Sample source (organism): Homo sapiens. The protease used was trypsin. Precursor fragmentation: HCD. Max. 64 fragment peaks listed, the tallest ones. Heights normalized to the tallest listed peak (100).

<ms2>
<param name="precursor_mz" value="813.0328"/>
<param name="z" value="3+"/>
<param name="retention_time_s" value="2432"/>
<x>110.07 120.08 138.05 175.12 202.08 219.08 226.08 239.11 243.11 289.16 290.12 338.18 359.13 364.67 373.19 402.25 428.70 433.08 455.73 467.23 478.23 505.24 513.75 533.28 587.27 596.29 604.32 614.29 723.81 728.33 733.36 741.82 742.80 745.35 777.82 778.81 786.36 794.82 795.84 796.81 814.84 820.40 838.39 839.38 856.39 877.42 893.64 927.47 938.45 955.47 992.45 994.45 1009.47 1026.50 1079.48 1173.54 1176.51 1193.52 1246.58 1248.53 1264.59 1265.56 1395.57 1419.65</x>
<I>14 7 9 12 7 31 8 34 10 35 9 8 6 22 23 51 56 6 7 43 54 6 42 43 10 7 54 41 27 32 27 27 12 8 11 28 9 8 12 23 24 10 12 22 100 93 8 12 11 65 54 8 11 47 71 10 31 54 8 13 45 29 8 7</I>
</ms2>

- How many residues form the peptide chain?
  Length: 22 residues.

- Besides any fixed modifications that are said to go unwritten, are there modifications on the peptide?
  Yes, specifically oxidation on M10.

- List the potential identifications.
  * HTVEFNQVAM(+15.99)ANSDGSEAMLNR [near certain]

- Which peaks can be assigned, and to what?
  - 110.07: imm. H
- 120.08: imm. F
- 175.12: y1
- 202.08: internal NS
- 219.08: internal AM(+15.99)
- 239.11: b2
- 243.11: internal NQ
- 289.16: y2
- 290.12: internal AM(+15.99)A
- 338.18: b3
- 364.67: b6++
- 402.25: y3
- 428.70: b7++
- 467.23: b4
- 478.23: b8++
- 505.24: b9-NH3++
- 513.75: b9++
- 533.28: y4
- 587.27: b10++
- 596.29: b5-H2O
- 604.32: y5
- 614.29: b5
- 728.33: b6
- 733.36: y6
- 741.82: y14++
- 820.40: y7
- 838.39: b7-H2O
- 856.39: b7
- 877.42: y8
- 927.47: a8
- 955.47: b8
- 992.45: y9
- 1009.47: b9-NH3
- 1026.50: b9
- 1079.48: y10
- 1173.54: b10
- 1176.51: y11-NH3
- 1193.52: y11